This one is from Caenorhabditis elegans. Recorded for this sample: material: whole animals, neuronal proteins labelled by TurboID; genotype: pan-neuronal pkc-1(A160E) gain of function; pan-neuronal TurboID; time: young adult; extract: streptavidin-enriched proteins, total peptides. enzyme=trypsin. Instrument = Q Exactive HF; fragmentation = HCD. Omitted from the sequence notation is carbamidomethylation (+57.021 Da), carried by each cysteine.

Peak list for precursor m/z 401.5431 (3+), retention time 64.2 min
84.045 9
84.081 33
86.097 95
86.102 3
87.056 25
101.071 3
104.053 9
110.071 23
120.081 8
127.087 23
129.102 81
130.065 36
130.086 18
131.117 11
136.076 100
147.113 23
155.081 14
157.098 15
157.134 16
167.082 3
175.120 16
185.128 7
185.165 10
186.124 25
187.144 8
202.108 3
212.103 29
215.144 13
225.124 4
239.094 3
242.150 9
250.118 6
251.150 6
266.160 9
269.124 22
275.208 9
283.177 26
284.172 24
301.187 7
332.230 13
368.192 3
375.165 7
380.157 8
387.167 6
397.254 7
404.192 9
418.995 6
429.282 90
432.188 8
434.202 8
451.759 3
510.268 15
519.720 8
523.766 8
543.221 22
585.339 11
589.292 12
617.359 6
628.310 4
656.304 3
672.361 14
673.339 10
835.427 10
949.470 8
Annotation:
84.08 imm. K-NH3
86.10 imm. L/I
87.06 imm. N
110.07 imm. H
127.09 int GP-CO
129.10 a2
130.09 y1-NH3
136.08 imm. Y
147.11 y1
155.08 int GP
157.10 b2
212.10 int PN
251.15 int LH
266.16 y2-H2O
269.12 int GPN
284.17 y2
368.19 b4
375.17 int PNY
397.25 y3
432.19 int GPNY
523.77 y9^2
585.34 y5
672.36 y6
835.43 y7
949.47 y8
Ranking:
1) VGPNYSSTLHK, very high
Share of listed intensity explained: 57%
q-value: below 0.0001
Protein match: Uncharacterized protein (tag-18, Q22508)
Residues: 44-54
Measured neutral mass: 1201.607 Da
Residues whose order the peaks leave open: V1-G2, S7-T8